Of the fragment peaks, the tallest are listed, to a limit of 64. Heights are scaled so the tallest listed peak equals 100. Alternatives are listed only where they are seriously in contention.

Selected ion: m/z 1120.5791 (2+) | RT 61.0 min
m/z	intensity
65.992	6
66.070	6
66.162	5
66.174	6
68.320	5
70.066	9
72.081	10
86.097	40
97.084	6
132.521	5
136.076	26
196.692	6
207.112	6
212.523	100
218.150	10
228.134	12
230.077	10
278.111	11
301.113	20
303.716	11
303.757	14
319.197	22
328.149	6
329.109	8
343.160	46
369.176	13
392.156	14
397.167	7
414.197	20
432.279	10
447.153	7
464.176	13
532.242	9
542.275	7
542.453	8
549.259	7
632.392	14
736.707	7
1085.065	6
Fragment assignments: 343.160: b3, 86.097: imm(L/I), 136.076: imm(Y), 319.197: y3, 301.113: internal-NDA, 414.197: b4, 392.156: internal-YNN, 632.392: y6, 464.176: internal-NDAY, 228.134: b2, 278.111: internal-YN, 230.077: internal-ND, 72.081: imm(V), 432.279: y4, 218.150: y2, 70.066: imm(P), 397.167: b4-NH3, 328.149: internal-PET
Peptide: LNDAYNNYVPETTISLITAK - very likely
PTMs: none; Monoisotopic mass: 2239.1372 Da; Cleavages seen: 7 of 19; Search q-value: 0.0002; Protein: Foldase protein PrsA (prsA, A0ABM9MS24); Residues: 132-151; Species: Fructobacillus tropaeoli; Neutral mass: 2239.144 Da; Order not fixed by the main ion series: L1-N2, Y5-I14, S15-L16, A19-K20

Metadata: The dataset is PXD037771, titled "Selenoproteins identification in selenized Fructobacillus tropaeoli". Species: Fructobacillus tropaeoli. The study examines how the lactic acid bacterium Fructobacillus tropaeoli CRL 2034 makes selenoproteins. Cells were grown with 0 or 5 ppm selenium, and their cell-free extracts were separated by size-exclusion chromatography with selenium detection by ICP-MS. The main selenium peak was then digested and analysed by shotgun proteomics. The sample: strain: CRL 2034; material: cell-free extract; medium: MRSf; time: 24 h growth; extract: size-exclusion chromatography selenium peak fraction, trypsin digest. Enzyme used for proteolysis: trypsin. Fragmentation: HCD; instrument: Q Exactive HF.